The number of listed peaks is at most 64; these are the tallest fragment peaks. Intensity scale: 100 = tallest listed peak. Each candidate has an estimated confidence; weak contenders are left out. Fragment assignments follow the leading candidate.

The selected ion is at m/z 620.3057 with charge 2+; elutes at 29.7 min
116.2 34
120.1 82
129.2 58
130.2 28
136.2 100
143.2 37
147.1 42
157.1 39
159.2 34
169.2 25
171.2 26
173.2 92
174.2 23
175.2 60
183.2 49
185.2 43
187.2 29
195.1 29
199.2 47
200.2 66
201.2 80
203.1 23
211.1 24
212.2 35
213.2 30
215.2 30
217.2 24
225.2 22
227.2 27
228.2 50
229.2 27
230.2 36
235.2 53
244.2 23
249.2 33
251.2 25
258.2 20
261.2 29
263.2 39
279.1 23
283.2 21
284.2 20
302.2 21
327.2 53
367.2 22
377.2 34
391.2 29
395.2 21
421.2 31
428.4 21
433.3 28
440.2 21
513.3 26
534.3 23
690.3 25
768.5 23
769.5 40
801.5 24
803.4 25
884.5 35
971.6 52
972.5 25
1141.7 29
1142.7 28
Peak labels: 136.2 [immonium Y]; 175.2 [y_1]; 129.2 [a_2]; 157.1 [b_2]; 421.2 [y_3]; 801.5 [b_8-H2O]; 768.5 [y_6]; 534.3 [y_4]
Top candidate: VGLSDAYIMDR (confidence 0.90)
Modified residues: none
Elemental formula: C53H86N14O18S
Share of listed intensity explained: 16%
Backbone bonds with an ion: 5 of 10
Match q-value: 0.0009
Protein: Plexin domain-containing protein 2 isoform X1 (LOC725788, A0A7M7GPP4)
Organism: Apis mellifera
Order not shown by the fragments: V1-G2, L3-D5, A6-Y7, M9-D10

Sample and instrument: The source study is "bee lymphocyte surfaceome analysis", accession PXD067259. Sample origin: Apis mellifera. Sample conditions: material: hemocytes; extract: cell-surface tryptic shaving peptides. Digestion: trypsin. Peptides were fragmented with HCD and the spectra were recorded on Orbitrap Exploris 240. Fragment masses are of low resolution, good to about 0.5 m/z.